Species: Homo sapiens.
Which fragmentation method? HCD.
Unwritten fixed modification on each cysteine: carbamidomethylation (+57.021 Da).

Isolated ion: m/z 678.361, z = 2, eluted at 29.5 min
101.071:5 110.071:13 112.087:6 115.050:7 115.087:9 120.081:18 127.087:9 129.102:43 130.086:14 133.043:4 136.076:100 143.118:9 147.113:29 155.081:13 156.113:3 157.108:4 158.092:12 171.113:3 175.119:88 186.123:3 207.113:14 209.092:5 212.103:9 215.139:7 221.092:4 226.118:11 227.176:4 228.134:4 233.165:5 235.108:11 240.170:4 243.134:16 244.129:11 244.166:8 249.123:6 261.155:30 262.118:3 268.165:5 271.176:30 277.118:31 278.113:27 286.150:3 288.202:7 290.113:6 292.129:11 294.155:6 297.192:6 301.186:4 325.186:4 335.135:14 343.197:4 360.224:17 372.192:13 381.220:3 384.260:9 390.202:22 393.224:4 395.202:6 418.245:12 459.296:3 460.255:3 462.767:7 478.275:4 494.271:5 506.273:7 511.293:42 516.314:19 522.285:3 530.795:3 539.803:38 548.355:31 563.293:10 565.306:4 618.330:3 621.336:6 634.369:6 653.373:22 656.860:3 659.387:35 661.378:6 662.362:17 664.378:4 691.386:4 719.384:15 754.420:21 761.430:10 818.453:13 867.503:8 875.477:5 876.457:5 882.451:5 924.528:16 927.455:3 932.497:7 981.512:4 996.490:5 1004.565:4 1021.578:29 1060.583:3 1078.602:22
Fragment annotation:
ion	m/z
y1 +K	147.113
y2 +N	261.155
y3 +V	360.224
y4 +V	459.296
y5 +G	516.314
y6 +H	653.373
y7 +T	754.420
y8 +L	867.503
y9 +G	924.528
y9++	462.767
y10 +P	1021.578
y10++	511.293
y11 +G	1078.602
y11++	539.803
y12++ +Y	621.336
b1 +(carb)-A	115.050
b2 +Y	278.113
b3 +G	335.135
b10	996.490
y1-H2O	129.102
y1-NH3	130.086
y2-NH3	244.129
y3-NH3	343.197
y11-H2O	1060.583
y11-H2O++	530.795
GP-CO internal	127.087
GL-CO internal	143.118
GP internal	155.081
GL internal	171.113
GPG internal	212.103
LT internal	215.139
YG internal	221.092
PGL internal	268.165
HGV internal	294.155
GPGL internal	325.186
HGVV internal	393.224
THGV internal	395.202
PGLTH internal	506.273
PGLTHG internal	563.293
imm(H)	110.071
imm(Y)	136.076
Rank 1: (carb)-AYGPGLTHGVVNK, 0.99
Mods: carbamylation on the N-terminus | Elemental formula: C60H94N18O18 | Share of listed intensity explained: 52% | Backbone bonds with an ion: 12 of 12 | Source protein: Filamin-A (FLNA, P21333) | Position in protein: 1870-1882 | Protein's organism: Homo sapiens | Neutral mass: 1354.707 Da | Stretches of unproven order: none